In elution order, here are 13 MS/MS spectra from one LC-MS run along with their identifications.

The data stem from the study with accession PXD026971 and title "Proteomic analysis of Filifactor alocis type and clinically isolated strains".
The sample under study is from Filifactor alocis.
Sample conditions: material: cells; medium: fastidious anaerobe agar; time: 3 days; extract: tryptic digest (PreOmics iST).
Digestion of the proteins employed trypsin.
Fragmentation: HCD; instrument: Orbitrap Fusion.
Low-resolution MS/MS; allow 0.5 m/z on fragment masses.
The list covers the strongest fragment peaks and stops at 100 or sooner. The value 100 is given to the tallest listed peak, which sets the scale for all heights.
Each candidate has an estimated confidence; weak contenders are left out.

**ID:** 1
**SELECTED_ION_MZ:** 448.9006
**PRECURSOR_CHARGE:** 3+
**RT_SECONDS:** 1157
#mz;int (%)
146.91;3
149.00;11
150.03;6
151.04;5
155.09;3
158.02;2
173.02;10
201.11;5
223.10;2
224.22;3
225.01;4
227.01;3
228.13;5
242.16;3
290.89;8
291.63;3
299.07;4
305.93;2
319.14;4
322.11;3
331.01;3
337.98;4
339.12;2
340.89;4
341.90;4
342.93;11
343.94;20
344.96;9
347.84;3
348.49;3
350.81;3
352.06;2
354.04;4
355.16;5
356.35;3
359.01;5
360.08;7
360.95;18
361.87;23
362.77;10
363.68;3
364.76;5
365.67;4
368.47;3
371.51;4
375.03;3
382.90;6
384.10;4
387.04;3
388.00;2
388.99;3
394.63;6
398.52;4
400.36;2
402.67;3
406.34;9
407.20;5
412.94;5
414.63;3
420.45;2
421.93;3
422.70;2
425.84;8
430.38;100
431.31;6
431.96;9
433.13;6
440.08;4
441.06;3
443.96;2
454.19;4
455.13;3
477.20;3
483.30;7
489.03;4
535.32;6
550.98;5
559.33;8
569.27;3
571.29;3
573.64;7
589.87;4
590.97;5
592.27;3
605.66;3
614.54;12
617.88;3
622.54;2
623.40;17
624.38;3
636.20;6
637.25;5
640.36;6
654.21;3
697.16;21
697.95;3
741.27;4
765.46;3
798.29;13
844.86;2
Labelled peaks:
406.34,y_4
535.32,y_5 +E
636.20,y_6 +T
431.96,y_8++ +PE
623.40,y_11++ +QRV
228.13,b_2 +VQ
483.30,b_4 +RV
614.54,y_11-H2O++
Matches:
1. VQRVPETESSGR - 99%
Precursor mass error: +0.5 ppm

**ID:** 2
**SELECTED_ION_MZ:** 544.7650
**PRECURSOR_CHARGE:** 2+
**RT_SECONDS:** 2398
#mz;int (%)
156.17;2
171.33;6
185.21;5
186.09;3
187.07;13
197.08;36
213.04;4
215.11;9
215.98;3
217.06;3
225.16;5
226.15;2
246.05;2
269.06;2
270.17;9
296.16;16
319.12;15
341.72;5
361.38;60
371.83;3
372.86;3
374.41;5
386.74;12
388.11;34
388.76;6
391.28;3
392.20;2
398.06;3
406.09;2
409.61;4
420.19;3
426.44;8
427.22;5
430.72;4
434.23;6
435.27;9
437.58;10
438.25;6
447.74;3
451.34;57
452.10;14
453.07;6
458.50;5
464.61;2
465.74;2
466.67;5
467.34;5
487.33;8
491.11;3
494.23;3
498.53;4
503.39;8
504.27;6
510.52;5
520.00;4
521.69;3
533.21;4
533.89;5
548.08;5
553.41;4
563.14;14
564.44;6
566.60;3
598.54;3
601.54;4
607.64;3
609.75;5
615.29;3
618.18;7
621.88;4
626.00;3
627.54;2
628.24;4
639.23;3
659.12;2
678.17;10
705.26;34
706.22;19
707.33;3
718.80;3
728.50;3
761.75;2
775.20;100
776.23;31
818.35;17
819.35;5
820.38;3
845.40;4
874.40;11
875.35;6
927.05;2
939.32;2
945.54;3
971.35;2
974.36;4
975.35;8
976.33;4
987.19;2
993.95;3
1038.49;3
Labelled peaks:
319.12,y_3 +GSR
434.23,y_4 +D
563.14,y_5 +E
678.17,y_6 +D
775.20,y_7 +P
388.11,y_7++
874.40,y_8 +V
437.58,y_8++
975.35,y_9 +T
215.11,b_2 +LT
197.08,b_2-H2O
296.16,b_3-H2O
187.07,a_2
776.23,y_7 13C
875.35,y_8 13C
976.33,y_9 13C
Matches:
1. LTVPDEDGSR - 99%
Precursor mass error: +0.8 ppm

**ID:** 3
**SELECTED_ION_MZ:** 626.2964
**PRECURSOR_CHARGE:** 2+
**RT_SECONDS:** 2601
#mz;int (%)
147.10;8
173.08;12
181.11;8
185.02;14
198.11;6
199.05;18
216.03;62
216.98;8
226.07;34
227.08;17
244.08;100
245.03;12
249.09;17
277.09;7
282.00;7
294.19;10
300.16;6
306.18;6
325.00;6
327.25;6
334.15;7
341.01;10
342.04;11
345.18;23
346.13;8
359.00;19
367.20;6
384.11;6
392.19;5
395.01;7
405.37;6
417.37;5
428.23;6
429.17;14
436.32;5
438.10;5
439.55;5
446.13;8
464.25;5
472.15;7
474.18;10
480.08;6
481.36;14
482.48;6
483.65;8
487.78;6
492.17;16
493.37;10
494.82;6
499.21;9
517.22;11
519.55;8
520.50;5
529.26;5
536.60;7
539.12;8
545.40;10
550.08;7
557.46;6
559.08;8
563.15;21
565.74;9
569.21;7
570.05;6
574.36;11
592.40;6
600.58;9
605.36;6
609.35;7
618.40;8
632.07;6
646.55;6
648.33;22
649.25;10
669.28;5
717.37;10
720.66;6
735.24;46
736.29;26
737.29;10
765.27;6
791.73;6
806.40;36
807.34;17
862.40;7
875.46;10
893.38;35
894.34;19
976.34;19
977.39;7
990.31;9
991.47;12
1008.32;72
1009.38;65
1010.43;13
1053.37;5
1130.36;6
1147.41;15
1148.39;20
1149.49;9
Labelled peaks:
147.10,y_1 +K
244.08,y_2 +P
345.18,y_3 +T
492.17,y_4 +F
648.33,y_6 +GV
735.24,y_7 +S
806.40,y_8 +A
893.38,y_9 +S
569.21,y_11++ +ED
359.00,b_3 +NED
446.13,b_4 +S
517.22,b_5 +A
474.18,y_4-H2O
341.01,b_3-H2O
342.04,b_3-NH3
990.31,b_10-H2O
216.03,a_2
226.07,y_2-H2O or b_2-H2O
1008.32,y_10 or b_10
649.25,y_6 13C
736.29,y_7 13C
807.34,y_8 13C
894.34,y_9 13C
Matches:
1. NEDSASGVFTPK - 99%
Precursor mass error: +0.3 ppm

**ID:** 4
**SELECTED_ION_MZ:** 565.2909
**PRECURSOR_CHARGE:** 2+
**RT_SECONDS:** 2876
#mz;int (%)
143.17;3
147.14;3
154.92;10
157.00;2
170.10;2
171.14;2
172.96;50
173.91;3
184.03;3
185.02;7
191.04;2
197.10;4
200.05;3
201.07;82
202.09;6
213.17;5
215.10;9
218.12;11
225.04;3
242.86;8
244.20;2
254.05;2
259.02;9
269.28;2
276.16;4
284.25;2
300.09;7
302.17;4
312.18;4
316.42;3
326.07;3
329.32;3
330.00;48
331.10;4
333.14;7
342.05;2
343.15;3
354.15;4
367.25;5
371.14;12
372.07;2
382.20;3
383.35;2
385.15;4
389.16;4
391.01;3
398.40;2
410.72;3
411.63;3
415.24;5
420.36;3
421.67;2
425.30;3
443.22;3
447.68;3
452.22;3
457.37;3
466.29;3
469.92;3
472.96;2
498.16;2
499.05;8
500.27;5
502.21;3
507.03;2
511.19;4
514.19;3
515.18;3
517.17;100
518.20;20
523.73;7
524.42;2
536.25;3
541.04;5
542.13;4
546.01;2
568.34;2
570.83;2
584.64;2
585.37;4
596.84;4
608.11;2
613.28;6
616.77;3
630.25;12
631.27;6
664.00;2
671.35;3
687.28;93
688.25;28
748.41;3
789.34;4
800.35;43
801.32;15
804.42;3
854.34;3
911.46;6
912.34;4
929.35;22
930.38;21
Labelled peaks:
218.12,y_2 +AK
333.14,y_3 +D
517.17,y_5 +PS
259.02,y_5++
630.25,y_6 +L
687.28,y_7 +G
800.35,y_8 +I
929.35,y_9 +E
201.07,b_2 +AE
330.00,b_3 +E
443.22,b_4 +I
200.05,y_2-H2O
172.96,a_2
518.20,y_5 13C
631.27,y_6 13C
688.25,y_7 13C
801.32,y_8 13C
Matches:
1. AEEIGLPSDAK - 99%
Precursor mass error: +0.9 ppm

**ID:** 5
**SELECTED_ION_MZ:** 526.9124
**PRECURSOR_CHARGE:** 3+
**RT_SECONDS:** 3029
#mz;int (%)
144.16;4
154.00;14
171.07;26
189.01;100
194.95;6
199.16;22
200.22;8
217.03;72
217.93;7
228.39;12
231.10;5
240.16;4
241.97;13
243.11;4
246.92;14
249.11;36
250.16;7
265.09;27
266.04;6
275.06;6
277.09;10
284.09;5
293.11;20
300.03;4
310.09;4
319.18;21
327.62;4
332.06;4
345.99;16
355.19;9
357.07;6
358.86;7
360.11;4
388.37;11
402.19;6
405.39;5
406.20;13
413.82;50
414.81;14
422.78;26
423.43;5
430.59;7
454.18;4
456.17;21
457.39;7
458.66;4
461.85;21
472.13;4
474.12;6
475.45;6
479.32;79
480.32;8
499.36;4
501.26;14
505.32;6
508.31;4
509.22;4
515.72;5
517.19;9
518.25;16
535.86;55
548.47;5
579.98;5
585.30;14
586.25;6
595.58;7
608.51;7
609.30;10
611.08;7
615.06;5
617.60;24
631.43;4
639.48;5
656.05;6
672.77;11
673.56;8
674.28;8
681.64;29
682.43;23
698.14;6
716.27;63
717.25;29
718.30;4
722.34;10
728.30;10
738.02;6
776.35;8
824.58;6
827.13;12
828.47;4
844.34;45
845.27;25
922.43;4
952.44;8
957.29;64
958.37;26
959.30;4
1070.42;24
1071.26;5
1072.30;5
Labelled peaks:
319.18,y_3 +GSR
456.17,y_4 +H
585.30,y_5 +E
293.11,y_5++
716.27,y_6 +M
844.34,y_7 +Q
422.78,y_7++
957.29,y_8 +L
479.32,y_8++
1070.42,y_9 +I
535.86,y_9++
617.60,y_10++ +Y
681.64,y_11++ +E
217.03,b_2 +SE
345.99,b_3 +E
413.82,y_7-H2O++
672.77,y_11-H2O++
189.01,a_2
586.25,y_5 13C
717.25,y_6 13C
845.27,y_7 13C
958.37,y_8 13C
1071.26,y_9 13C
Matches:
1. SEEYILQMEHGSR - 99%
Precursor mass error: +0.6 ppm

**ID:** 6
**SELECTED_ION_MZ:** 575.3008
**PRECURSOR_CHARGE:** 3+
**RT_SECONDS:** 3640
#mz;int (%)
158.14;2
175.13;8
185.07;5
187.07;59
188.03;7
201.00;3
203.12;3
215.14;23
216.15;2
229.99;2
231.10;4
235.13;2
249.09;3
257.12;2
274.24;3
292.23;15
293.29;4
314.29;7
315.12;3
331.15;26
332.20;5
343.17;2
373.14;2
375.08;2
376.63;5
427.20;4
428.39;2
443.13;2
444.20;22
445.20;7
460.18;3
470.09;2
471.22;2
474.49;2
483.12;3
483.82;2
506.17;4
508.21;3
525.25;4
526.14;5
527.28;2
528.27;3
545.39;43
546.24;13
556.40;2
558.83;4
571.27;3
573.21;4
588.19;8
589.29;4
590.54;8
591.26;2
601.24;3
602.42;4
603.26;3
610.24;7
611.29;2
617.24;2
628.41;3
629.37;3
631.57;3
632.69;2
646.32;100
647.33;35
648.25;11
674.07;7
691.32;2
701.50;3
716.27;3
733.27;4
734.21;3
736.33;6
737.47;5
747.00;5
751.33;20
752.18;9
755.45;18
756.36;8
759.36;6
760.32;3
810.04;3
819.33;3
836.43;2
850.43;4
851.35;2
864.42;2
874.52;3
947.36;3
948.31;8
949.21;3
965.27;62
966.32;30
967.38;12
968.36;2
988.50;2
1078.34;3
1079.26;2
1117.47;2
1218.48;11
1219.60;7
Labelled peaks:
175.13,y_1 +R
274.24,y_2 +V
331.15,y_3 +G
444.20,y_4 +L
545.39,y_5 +T
646.32,y_6 +T
759.36,y_7 +I
874.52,y_8 +D
988.50,y_9 +N
1117.47,y_10 +E
1218.48,y_11 +T
755.45,y_13++ +YK
215.14,b_2 +DV
506.17,b_4 +YK
736.33,b_6 +TE
850.43,b_7 +N
965.27,b_8 +D
1078.34,b_9 +I
590.54,b_10++ +T
187.07,a_2
445.20,y_4 13C
546.24,y_5 13C
647.33,y_6 13C
760.32,y_7 13C
851.35,b_7 13C
966.32,b_8 13C
1079.26,b_9 13C
1219.60,y_11 13C
Matches:
1. DVYKTENDITTLGVR - 99%
Precursor mass error: +1.0 ppm

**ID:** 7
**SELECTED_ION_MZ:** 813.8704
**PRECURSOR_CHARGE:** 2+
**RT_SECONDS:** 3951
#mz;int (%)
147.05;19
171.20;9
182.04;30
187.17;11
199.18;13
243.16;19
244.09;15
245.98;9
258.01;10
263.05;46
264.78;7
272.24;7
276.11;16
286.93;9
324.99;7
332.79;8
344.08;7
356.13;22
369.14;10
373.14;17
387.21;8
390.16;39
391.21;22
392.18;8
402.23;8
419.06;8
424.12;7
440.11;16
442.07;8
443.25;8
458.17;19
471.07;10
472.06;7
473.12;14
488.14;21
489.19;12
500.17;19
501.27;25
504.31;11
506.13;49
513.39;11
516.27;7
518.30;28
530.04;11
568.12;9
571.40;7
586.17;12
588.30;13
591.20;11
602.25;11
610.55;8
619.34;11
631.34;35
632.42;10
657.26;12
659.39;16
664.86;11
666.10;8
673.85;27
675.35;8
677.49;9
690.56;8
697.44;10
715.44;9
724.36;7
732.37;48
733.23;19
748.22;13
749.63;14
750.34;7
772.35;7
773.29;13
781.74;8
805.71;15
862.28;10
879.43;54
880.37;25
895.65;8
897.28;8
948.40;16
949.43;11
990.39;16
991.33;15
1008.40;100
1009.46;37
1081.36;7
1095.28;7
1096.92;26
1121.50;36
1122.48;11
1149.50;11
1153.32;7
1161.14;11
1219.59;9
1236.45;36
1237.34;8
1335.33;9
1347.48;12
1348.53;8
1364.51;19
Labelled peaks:
147.05,y_1 +K
276.11,y_2 +E
390.16,y_3 +N
518.30,y_4 +Q
631.34,y_5 +I
732.37,y_6 +T
879.43,y_7 +F
1008.40,y_8 +E
1121.50,y_9 +I
1236.45,y_10 +D
1364.51,y_11 +Q
263.05,b_2 +DM(ox)
506.13,b_4 +QD
748.22,b_6 +IE
488.14,b_4-H2O
602.25,b_5-NH3
591.20,a_5
373.14,b_3-H2O or y_3-NH3
1219.59,y_10-NH3 or b_10-H2O
632.42,y_5 13C
733.23,y_6 13C
880.37,y_7 13C
1009.46,y_8 13C
1122.48,y_9 13C
1237.34,y_10 13C
Matches:
1. DM(ox)QDIEFTIQNEK - 99%
Precursor mass error: +1.2 ppm

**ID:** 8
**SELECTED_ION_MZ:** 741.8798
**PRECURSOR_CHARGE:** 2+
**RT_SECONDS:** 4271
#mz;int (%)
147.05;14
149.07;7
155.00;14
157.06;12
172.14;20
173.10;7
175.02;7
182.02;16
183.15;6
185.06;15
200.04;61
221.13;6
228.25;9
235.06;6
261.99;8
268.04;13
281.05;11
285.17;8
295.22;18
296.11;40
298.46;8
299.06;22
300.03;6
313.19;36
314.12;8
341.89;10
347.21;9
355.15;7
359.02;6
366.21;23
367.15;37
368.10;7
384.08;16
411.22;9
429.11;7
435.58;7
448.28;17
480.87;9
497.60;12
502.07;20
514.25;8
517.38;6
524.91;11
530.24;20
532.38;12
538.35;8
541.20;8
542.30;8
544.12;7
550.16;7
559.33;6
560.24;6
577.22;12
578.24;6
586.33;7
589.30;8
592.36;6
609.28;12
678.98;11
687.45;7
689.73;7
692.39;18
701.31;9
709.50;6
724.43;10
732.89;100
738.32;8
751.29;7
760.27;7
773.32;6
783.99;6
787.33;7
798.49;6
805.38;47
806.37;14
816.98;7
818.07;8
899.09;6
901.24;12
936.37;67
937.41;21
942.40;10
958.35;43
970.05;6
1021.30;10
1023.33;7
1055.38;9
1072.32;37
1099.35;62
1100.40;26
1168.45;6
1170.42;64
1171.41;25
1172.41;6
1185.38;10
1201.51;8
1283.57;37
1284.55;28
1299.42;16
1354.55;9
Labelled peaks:
147.05,y_1 +K
347.21,y_3 +TV
448.28,y_4 +T
577.22,y_5 +E
692.39,y_6 +D
805.38,y_7 +L
936.37,y_8 +M
1099.35,y_9 +Y
550.16,y_9++
1170.42,y_10 +A
1283.57,y_11 +L
1354.55,y_12 +A
200.04,b_2 +QA
313.19,b_3 +L
384.08,b_4 +A
228.25,y_2-H2O
559.33,y_5-H2O
560.24,y_5-NH3
787.33,y_7-H2O
182.02,b_2-H2O
295.22,b_3-H2O
296.11,b_3-NH3
366.21,b_4-H2O
367.15,b_4-NH3
530.24,b_5-NH3
773.32,b_7-H2O
172.14,a_2
285.17,a_3
732.89,precursor-H2O++
368.10,b_4-NH3 13C
578.24,y_5 13C
806.37,y_7 13C
937.41,y_8 13C
1100.40,y_9 13C
1171.41,y_10 13C
1284.55,y_11 13C
Matches:
1. QALAYMLDETTVK - 99%
Precursor mass error: +1.0 ppm

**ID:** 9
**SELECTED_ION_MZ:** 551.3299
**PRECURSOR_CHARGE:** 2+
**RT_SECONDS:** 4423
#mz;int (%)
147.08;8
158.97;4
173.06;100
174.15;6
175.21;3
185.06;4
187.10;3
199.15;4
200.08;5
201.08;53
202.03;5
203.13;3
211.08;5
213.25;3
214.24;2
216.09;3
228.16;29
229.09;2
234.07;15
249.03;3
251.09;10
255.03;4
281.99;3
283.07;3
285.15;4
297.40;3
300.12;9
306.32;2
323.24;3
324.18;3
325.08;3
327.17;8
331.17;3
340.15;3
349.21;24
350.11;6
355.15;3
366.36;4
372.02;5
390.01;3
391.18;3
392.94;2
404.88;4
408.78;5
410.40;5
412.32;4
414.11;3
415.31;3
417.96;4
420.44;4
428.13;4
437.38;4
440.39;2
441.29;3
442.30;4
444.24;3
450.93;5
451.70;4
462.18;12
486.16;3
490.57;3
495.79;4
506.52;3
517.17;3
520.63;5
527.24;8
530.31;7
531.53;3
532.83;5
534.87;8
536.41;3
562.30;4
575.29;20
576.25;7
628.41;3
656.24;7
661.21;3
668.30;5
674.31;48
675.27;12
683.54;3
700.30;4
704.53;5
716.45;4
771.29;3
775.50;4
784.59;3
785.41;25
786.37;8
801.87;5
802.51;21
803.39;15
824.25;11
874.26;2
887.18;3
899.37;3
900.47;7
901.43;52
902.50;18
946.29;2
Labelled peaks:
147.08,y_1 +K
234.07,y_2 +S
349.21,y_3 +D
462.18,y_4 +I
575.29,y_5 +L
674.31,y_6 +V
802.51,y_7 +Q
901.43,y_8 +V
201.08,b_2 +SI
300.12,b_3 +V
428.13,b_4 +Q
527.24,b_5 +V
216.09,y_2-H2O
785.41,y_7-NH3
173.06,a_2
350.11,y_3 13C
576.25,y_5 13C
675.27,y_6 13C
786.37,y_7-NH3 13C
902.50,y_8 13C
Matches:
1. SIVQVLIDSK - 99%
Precursor mass error: +1.0 ppm

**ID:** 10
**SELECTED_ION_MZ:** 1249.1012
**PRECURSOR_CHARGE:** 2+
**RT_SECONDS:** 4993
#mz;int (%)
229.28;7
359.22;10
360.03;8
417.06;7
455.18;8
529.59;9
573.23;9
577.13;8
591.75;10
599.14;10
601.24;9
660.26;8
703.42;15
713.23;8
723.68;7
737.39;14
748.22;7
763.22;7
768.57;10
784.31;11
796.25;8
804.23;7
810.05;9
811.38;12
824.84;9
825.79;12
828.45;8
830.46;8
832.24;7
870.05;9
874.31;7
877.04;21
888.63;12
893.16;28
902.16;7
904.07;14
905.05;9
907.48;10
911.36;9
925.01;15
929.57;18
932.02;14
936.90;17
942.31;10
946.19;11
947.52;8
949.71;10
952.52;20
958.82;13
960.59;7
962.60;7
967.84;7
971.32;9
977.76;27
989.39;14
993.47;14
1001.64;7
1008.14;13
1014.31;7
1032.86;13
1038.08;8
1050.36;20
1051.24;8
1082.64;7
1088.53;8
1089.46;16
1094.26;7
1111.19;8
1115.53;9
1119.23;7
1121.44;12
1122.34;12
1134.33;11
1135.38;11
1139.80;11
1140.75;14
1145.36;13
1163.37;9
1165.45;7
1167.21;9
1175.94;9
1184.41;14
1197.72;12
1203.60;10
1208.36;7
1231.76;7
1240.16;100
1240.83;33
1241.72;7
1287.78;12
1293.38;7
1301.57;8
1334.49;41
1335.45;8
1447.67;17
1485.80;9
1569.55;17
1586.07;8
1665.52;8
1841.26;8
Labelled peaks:
359.22,y_3 +VLK
703.42,y_6 +EQS
832.24,y_7 +E
1089.46,y_10 +SAV
1203.60,y_11 +N
1334.49,y_12 +M
1447.67,y_13 +L
893.16,y_16++ +SLH
1082.64,y_19++ +TYD
1111.19,y_20++ +G
1184.41,y_21++ +F
713.23,b_6
1050.36,b_9 +SLH
1163.37,b_10 +L
748.22,b_13++ +MNS
417.06,b_4-H2O
1145.36,b_10-H2O
1135.38,a_10
1240.16,precursor-H2O++
1240.83,precursor-NH3++
1051.24,b_9 13C
1335.45,y_12 13C
Matches:
1. EFGTYDSLHLMNSAVEEQSVLK - 99%
Precursor mass error: +1.4 ppm

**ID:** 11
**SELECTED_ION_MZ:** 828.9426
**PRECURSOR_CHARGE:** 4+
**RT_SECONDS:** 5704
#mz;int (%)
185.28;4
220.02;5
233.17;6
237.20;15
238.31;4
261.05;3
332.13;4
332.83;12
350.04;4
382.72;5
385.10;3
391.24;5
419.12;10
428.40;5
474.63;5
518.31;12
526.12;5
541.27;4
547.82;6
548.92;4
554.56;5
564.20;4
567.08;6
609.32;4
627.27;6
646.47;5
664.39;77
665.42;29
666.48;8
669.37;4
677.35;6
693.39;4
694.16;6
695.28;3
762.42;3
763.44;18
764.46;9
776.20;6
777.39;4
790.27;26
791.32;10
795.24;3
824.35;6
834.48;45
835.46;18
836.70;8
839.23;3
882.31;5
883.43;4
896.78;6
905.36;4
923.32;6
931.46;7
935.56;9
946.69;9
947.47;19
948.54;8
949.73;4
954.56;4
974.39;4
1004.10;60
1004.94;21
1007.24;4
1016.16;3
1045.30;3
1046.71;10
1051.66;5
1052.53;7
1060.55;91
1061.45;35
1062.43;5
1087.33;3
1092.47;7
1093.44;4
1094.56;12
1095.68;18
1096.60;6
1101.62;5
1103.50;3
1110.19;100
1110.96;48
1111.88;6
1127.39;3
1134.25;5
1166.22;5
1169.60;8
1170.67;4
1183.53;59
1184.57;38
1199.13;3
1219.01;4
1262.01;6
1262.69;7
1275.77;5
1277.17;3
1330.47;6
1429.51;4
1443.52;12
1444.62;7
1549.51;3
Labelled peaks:
664.39,y_6
332.83,y_6++
763.44,y_7 +V
834.48,y_8 +A
947.47,y_9 +I
1094.56,y_10 +F
547.82,y_10++
935.56,y_17++
237.20,b_2 +VH
627.27,b_6
790.27,b_7 +Y
1330.47,b_12
1443.52,b_13 +I
946.69,b_17++
1004.10,b_18++ +D
1060.55,b_19++ +L
1110.19,b_20++ +V
1183.53,b_21++ +F
1275.77,b_23++ +IA
609.32,b_6-H2O
665.42,y_6 13C
764.46,y_7 13C
791.32,b_7 13C
835.46,y_8 13C
948.54,y_9 13C
1444.62,b_13 13C
Matches:
1. VHGFDAYPTVQDIPHDVDLVFIAVPAHIVK - 99%
Precursor mass error: +2.1 ppm

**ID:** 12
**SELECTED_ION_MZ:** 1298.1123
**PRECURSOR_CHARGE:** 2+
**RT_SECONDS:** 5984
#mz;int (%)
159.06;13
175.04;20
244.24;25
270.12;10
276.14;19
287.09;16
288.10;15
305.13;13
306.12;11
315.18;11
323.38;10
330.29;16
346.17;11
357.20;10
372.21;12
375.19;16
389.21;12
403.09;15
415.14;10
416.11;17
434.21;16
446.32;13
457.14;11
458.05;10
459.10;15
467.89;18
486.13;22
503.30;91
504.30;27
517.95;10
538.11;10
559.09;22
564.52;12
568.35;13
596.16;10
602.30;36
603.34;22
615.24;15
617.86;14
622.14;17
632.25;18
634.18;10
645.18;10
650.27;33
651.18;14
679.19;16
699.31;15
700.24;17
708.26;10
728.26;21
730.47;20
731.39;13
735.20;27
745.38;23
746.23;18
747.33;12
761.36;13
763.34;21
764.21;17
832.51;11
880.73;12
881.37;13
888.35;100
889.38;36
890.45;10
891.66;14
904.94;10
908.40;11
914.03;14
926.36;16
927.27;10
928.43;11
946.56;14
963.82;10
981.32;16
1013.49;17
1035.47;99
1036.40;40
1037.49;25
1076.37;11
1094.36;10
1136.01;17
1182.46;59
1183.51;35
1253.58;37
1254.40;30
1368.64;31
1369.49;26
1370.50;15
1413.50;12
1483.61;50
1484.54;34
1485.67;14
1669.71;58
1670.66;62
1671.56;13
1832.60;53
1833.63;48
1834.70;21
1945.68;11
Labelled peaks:
175.04,y_1 +R
276.14,y_2 +T
375.19,y_3 +V
446.32,y_4 +A
503.30,y_5 +G
602.30,y_6 +V
730.47,y_7 +Q
888.35,y_9 +GT
1035.47,y_10 +F
1182.46,y_11 +F
1253.58,y_12 +A
1368.64,y_13 +D
1483.61,y_14 +D
1669.71,y_15 +W
1832.60,y_16 +Y
434.21,b_4
650.27,b_6 +SE
763.34,b_7 +I
926.36,b_8 +Y
1413.50,b_12
416.11,b_4-H2O
632.25,b_6-H2O
1094.36,b_9-H2O
622.14,a_6
735.20,a_7
159.06,immonium W
504.30,y_5 13C
651.18,b_6 13C
889.38,y_9 13C
927.27,b_8 13C
1036.40,y_10 13C
1183.51,y_11 13C
1254.40,y_12 13C
1369.49,y_13 13C
1484.54,y_14 13C
1670.66,y_15 13C
1833.63,y_16 13C
Matches:
1. FGTQSEIYWDDAFFGTQVGAVTR - 99%
Precursor mass error: +0.9 ppm

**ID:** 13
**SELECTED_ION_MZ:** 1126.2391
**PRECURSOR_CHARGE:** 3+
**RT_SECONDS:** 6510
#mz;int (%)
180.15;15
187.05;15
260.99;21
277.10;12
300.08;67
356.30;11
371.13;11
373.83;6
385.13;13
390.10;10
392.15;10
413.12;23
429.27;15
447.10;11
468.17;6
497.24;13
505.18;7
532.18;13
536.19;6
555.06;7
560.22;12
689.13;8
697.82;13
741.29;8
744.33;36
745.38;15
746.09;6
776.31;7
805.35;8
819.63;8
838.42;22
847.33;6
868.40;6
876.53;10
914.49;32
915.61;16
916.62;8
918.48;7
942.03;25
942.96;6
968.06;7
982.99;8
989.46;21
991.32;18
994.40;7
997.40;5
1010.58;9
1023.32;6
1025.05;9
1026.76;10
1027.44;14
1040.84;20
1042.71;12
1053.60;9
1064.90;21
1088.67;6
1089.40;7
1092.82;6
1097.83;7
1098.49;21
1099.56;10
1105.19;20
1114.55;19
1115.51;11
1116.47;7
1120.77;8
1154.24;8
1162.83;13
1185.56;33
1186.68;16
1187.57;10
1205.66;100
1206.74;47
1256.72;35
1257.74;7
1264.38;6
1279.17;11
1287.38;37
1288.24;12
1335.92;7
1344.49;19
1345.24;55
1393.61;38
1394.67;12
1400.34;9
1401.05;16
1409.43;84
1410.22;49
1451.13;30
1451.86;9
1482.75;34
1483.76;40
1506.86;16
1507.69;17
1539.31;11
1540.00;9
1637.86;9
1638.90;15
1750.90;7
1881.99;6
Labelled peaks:
371.13,y_3 +PVR
744.33,y_6 +PYL
429.27,y_7++ +L
914.49,y_8 +G
1027.44,y_9 +L
1114.55,y_10 +S
1185.56,y_11 +A
1256.72,y_12 +A
1393.61,y_13 +H
1506.86,y_14 +L
1637.86,y_15 +M
819.63,y_15++
1750.90,y_16 +L
1881.99,y_17 +M
991.32,y_18++ +V
1040.84,y_19++ +V
1098.49,y_20++ +D
1205.66,y_22++ +SQ
1287.38,y_23++ +Y
1344.49,y_24++ +D
1409.43,y_25++ +E
1482.75,y_26++ +M(ox)
1539.31,y_27++ +L
1026.76,y_27+++
187.05,b_2 +GE
300.08,b_3 +I
413.12,b_4 +L
560.22,b_5 +M(ox)
689.13,b_6 +E
1010.58,y_9-NH3
1400.34,y_25-H2O++
385.13,a_4
532.18,a_5
776.31,a_7
745.38,y_6 13C
915.61,y_8 13C
1115.51,y_10 13C
1186.68,y_11 13C
1257.74,y_12 13C
1394.67,y_13 13C
1507.69,y_14 13C
Matches:
1. GEILM(ox)EDYSQDVVMLMLHAASLGLPYLPVR - 99%
Precursor mass error: +1.1 ppm